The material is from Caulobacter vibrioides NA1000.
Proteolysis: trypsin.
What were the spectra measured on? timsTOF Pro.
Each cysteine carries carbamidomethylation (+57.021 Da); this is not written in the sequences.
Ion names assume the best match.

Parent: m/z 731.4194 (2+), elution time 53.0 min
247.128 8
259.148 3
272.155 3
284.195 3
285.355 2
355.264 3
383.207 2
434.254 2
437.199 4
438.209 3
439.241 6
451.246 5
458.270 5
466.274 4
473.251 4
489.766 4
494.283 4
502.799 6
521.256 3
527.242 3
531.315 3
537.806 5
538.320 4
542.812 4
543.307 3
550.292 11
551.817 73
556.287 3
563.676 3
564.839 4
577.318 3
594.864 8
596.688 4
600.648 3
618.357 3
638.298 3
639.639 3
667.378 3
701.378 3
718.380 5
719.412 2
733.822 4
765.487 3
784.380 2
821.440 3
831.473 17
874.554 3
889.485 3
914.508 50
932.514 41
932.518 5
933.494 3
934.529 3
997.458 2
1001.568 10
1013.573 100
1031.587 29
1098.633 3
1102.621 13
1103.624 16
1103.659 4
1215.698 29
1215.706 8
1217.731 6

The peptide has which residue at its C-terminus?
Glutamate, E.

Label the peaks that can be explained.
y2 (247.128); b5 (550.292); b7 (718.380); b8 (831.473); b9 (932.518); b10 (1031.587); b11 (1102.621); b11²⁺ (551.817); b12 (1215.706); b9-H2O (914.508); b10-H2O (1013.573); b11-H2O²⁺ (542.812); int(VAL) (284.195); b11 isotope (1103.624)

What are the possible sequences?
ALHDIPALTVALVE
P(correct): 99%
Alternative assignments: none in contention

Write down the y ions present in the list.
y2.

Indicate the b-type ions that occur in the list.
b5, b7, b8, b9, b10, b11 and b12.

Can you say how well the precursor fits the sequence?
The calculated m/z equals 731.4192; accordingly, the error equals +0.3 ppm.

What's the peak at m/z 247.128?
m/z 247.128 is labelled y2, which refers to the last 2 residues (VE), charge 1+.